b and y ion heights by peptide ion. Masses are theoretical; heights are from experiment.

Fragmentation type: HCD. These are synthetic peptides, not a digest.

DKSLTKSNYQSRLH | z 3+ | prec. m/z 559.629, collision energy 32
156.077 [45] y1+
244.129 [22] b2+
256.651 [1] y4++
269.161 [3] y2+
331.161 [7] b3+
402.212 [5] y6++
425.262 [3] y3+
444.245 [3] b4+
459.233 [2] y7++
502.749 [5] y8++
512.294 [22] y4+
519.267 [3] b9++
545.293 [2] b5+
566.797 [15] y9++
583.296 [5] b10++
617.320 [28] y10++
640.353 [21] y5+
673.862 [22] y11++
704.863 [4] b12++
717.378 [100] y12++
761.405 [4] b13++
803.416 [9] y6+
917.459 [6] y7+
1004.491 [16] y8+
1132.586 [2] y9+

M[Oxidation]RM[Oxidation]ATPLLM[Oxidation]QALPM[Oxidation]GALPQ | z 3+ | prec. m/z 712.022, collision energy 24
147.076 [22] y1+
244.129 [100] y2+
357.213 [5] y3+
473.746 [2] b8++
547.264 [5] b9++
611.293 [7] b10++
623.264 [8] b5+
646.812 [23] b11++
703.354 [13] b12++
729.360 [15] y7+
833.401 [7] b7+
842.444 [3] y8+
889.427 [13] b16++
945.969 [18] b17++
946.485 [23] b8+
994.012 [5] y18++
1292.616 [2] b11+
1405.700 [15] b12+

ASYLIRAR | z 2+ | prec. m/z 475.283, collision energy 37
159.076 [42] b2+
175.119 [100] y1+
246.156 [42] y2+
258.174 [13] y4++
314.716 [24] y5++
322.140 [38] b3+
396.248 [64] y6++
402.257 [16] y3+
435.224 [16] b4+
439.764 [84] y7++
515.341 [38] y4+
548.308 [2] b5+
628.425 [40] y5+
704.409 [36] b6+
775.446 [38] b7+
791.489 [22] y6+
878.521 [11] y7+